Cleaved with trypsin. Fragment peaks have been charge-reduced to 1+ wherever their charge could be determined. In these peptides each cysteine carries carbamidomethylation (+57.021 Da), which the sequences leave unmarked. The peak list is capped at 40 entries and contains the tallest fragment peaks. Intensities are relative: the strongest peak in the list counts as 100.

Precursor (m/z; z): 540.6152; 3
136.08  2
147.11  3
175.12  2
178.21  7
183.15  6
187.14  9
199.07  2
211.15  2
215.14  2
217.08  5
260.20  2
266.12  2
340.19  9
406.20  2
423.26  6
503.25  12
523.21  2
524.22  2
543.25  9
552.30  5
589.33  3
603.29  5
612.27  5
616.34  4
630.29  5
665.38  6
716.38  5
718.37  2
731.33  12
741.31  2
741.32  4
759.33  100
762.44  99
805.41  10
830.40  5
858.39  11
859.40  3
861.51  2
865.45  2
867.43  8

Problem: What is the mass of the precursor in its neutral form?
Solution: (m/z − 1.00728) × 3 = 1618.824 Da.

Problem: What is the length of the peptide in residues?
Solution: It contains 14 residues.

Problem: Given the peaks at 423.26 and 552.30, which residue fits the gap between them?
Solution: The peaks are 129.04 apart, matching glutamate (E) with residue mass 129.04.

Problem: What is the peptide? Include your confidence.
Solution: GRAEESEVPLEYLK [almost certain, 99%]

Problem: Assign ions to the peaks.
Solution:
Imm-Y 136.08
y1 147.11
int(PL-CO) 183.15
int(ES-H2O) 199.07
int(PL) 211.15
int(ES) 217.08
y2 260.20
int(PLE) 340.19
int(LEY) 406.20
y3 423.26
int(PLEY) 503.25
b5 543.25
y4 552.30
b6-H2O 612.27
int(PLEYL) 616.34
b6 630.29
y5 665.38
a7 731.33
b7-H2O 741.32
b7 759.33
y6 762.44
a8 830.40
b8 858.39
y7 861.51

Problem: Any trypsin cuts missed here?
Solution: 1 found, after R2.

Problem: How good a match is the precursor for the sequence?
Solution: The expected m/z is 540.6140, making the error +2.2 ppm.

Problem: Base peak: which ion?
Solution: The annotation at m/z 759.33 is b7, which stands for the first 7 residues (GRAEESE), charge 1+.

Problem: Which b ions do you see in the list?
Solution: b5, b6, b7 and b8.